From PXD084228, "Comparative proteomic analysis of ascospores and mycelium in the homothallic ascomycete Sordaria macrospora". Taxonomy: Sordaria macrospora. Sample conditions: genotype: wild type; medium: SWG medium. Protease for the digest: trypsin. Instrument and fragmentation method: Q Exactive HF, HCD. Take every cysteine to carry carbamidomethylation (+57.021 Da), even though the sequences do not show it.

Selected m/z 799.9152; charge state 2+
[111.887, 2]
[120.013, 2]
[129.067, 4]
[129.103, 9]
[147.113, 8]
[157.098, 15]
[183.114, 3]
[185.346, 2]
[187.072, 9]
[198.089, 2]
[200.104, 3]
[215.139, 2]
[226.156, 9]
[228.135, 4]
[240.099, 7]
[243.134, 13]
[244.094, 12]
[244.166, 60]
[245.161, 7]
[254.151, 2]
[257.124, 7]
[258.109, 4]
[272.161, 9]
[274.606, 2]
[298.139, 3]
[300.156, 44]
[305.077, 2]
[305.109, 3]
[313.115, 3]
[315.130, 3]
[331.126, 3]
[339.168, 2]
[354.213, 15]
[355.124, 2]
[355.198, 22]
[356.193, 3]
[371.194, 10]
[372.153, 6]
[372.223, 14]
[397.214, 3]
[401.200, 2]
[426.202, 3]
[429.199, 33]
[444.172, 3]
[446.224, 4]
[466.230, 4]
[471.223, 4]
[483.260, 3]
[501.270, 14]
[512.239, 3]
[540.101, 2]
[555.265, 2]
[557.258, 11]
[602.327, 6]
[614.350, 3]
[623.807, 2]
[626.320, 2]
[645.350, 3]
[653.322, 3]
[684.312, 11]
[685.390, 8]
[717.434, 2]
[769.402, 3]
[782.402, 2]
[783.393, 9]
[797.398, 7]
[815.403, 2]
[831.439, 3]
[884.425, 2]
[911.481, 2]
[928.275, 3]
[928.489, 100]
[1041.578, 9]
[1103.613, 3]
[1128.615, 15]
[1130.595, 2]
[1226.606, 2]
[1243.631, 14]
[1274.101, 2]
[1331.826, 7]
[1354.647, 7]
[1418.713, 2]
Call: VGAQDSIPWRDELL
Confidence in the match: secure
Mods: none
Precursor error: +3.6 ppm
Intensity explained: 36%
Protein match: Ribokinase (SMACR_01807, A0A8S9A899)
Residues: 322-335
Organism: Sordaria macrospora
Measured neutral mass: 1597.816 Da
Residues the ladder does not order: V1-G2, R10-E12
Fragment assignments: 645.35 y5, 831.44 y6, 928.49 y7, 1041.58 y8, 1128.62 y9, 1243.63 y10, 157.10 b2, 228.14 b3, 356.19 b4, 471.22 b5, 1354.65 b12, 1226.61 y10-NH3, 339.17 b4-NH3, 653.32 b7-H2O, 129.10 a2, 257.12 int(GAQ), 313.12 int(QDS-H2O), 315.13 int(AQD), 331.13 int(QDS), 372.15 int(GAQD), 684.31 int(PWRDE), 797.40 int(PWRDEL)